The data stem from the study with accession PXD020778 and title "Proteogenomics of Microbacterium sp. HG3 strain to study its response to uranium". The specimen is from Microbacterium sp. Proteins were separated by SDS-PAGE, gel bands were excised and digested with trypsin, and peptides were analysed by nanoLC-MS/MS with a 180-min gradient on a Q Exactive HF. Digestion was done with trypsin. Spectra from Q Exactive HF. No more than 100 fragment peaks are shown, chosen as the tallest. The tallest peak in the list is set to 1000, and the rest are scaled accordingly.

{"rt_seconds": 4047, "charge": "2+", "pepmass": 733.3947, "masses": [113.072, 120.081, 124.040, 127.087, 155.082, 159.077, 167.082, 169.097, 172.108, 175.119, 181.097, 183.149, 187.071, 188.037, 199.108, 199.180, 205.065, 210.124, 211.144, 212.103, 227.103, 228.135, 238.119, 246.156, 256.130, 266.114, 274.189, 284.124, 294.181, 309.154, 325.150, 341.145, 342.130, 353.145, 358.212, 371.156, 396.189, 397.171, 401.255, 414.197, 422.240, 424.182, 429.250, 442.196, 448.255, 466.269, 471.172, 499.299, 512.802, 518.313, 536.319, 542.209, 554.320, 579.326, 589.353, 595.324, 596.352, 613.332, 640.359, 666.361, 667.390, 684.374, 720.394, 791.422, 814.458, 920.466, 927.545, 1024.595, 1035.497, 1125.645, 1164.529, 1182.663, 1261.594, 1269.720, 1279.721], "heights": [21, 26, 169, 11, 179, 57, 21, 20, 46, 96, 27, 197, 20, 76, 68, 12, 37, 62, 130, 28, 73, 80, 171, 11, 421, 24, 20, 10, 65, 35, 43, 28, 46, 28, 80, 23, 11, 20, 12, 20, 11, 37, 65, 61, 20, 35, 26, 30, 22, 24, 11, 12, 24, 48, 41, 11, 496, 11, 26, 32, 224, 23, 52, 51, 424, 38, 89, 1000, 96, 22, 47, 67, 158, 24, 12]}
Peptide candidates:
- DAPGTPIFAPPGVAR - 0.99
PTMs: none
Elemental formula: C67H104N18O19
Mass error: +1.6 ppm
Matched intensity: 71%
Cleavages seen: 11 of 14
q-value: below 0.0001
Precursor neutral mass: 1464.775 Da
Order not fixed by the main ion series: D1-A2, P11-V13
Peak assignments:
y1: 175.119
y2: 246.156
y5: 499.299
y6: 596.352
y7: 667.390
y8: 814.458
y9: 927.545
y10: 1024.595
y10 2+: 512.802
y11: 1125.645
y12: 1182.663
y13: 1279.721
y13 2+: 640.359
b2: 187.071
b3: 284.124
b4: 341.145
b5: 442.196
y6-NH3: 579.326
y11-H2O 2+: 554.320
b3-H2O: 266.114
b5-H2O: 424.182
a2: 159.077
a3: 256.130
a5: 414.197
PG-CO internal: 127.087
PG internal: 155.082
AP internal: 169.097
TP-H2O internal: 181.097
PI-CO internal: 183.149
TP internal: 199.108
PI internal: 211.144
GVA internal: 228.135
PIF internal: 358.212
PPGVA internal: 422.240
PIFA internal: 429.250
PGTPI internal: 466.269
PGTPIF internal: 613.332
immonium F: 120.081